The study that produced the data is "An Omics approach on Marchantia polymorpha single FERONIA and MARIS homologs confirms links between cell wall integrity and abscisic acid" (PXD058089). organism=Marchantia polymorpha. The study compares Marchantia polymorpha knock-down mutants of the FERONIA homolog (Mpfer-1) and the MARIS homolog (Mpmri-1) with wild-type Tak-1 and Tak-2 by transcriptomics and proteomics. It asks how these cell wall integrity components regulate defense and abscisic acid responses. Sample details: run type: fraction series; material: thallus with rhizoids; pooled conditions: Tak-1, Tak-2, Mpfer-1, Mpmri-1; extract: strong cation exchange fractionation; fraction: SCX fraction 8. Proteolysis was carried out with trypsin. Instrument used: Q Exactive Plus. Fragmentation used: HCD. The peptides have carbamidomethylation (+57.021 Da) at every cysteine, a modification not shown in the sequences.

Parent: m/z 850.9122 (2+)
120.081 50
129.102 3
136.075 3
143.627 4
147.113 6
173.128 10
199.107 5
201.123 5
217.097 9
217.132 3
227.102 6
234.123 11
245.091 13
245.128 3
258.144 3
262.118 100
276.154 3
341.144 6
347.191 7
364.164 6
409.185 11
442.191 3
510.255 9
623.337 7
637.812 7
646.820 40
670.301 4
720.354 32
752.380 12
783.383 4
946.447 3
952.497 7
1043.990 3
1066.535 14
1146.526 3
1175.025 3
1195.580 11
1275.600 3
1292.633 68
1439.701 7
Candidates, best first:
  FNFPENTVELYAEK 99%
Modified residues: none
Formula: C79H113N17O25
Precursor error: +0.3 ppm
Cleavages seen: 11 of 13
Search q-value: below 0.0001
Measured neutral mass: 1699.810 Da
Order not fixed by the main ion series: F1-N2, T7-V8
Labelled peaks: imm. F (120.081), y1-H2O (129.102), imm. Y (136.075), y1 (147.113), internal TV-CO (173.128), internal PE-CO (199.107), internal TV (201.123), internal FP-CO (217.132), internal PE (227.102), a2 (234.123), b2-NH3 (245.091), internal FP (245.128), y2-H2O (258.144), b2 (262.118), y2 (276.154), internal PEN (341.144), y3 (347.191), b3 (409.185), internal PENT (442.191), y4 (510.255), y5 (623.337), y11-H2O++ (637.812), y11++ (646.820), internal PENTVE (670.301), y12++ (720.354), y6 (752.380), y8 (952.497), y9 (1066.535), y10 (1195.580), y11-NH3 (1275.600), y11 (1292.633), y12 (1439.701)